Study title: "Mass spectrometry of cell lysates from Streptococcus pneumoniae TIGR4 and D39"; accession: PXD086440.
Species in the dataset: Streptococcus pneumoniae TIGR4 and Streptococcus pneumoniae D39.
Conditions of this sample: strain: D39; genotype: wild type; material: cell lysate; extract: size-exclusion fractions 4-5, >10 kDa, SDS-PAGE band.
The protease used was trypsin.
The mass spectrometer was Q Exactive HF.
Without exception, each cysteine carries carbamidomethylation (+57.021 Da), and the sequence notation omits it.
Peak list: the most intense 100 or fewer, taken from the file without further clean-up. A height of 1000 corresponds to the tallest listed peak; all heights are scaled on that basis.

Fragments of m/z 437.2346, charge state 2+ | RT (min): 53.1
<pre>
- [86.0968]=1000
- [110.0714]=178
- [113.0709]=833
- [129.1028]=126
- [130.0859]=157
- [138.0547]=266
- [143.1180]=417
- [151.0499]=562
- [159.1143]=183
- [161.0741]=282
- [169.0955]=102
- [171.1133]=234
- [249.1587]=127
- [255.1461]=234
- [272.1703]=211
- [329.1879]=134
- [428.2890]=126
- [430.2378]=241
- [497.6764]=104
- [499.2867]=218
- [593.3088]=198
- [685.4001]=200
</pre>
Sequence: GMSVNLPR [90%]
Elemental formula: C36H64N12O11S
Source protein: Peptide chain release factor 3 (prfC, Q04M39)
Residues the ladder does not order: G1-M2, S3-L6, P7-R8
Assignments: imm. L/I = 86.0968, a2 = 161.0741, y2-NH3 = 255.1461, y2 = 272.1703, y6 = 685.4001